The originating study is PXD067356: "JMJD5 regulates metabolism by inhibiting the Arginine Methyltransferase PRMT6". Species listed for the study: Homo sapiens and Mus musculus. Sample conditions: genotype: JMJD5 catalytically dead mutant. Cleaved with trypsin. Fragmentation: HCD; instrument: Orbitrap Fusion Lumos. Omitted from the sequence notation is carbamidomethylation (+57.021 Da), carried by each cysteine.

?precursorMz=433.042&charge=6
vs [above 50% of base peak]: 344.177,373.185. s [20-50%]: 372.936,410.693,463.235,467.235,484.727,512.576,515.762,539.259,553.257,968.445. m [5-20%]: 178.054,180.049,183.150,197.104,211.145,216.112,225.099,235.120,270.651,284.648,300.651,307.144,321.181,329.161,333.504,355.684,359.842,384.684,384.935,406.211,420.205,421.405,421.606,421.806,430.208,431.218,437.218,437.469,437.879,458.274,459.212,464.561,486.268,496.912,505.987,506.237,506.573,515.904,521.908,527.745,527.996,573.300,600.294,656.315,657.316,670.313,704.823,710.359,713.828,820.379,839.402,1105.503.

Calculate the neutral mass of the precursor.
Neutral mass = 6 × (m/z − 1.00728) = 2592.208 Da.

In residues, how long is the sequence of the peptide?
22 amino acid residues.

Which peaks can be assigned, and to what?
int. PL-CO at 183.150, int. SH-CO at 197.104, int. PL at 211.145, int. SH at 225.099, int. HP at 235.120, y5++ at 300.651, y2+ at 307.144, y6++ at 329.161, y9+++ at 344.177, b6++ at 355.684, b3+ at 373.185, y3+ at 406.211, y7++ at 410.693, b7++ at 420.205, prec-NH3^6 at 430.208, a4+ at 458.274, int. HPHS at 459.212, y4+ at 463.235, y12+++ at 464.561, y8++ at 467.235, b8++ at 484.727, b4+ at 486.268, y13+++ at 496.912, y9++ at 515.762, b13+++ at 521.908, b9++ at 553.257, b5+ at 573.300, y5+ at 600.294, y6+ at 657.316, b11++ at 670.313, b12-H2O++ at 704.823, b6+ at 710.359, b12++ at 713.828, y7+ at 820.379, b7+ at 839.402, b8+ at 968.445, b9+ at 1105.503

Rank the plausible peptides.
RESLSHEEHPHSHPLYGHGVCK (99%)

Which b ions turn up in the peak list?
b3, b4, b5, b6, b7, b8, b9, b11, b12 and b13.

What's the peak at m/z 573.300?
The peak at m/z 573.300 is assigned to b5+, which represents the first 5 residues (RESLS), charge 1+.

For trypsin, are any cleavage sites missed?
Missed cleavage count: 1; located after R1.

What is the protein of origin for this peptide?
Forkhead box protein P1 (FOXP1, Q9H334, Homo sapiens), residues 288 to 309 (shared; other genes: 1).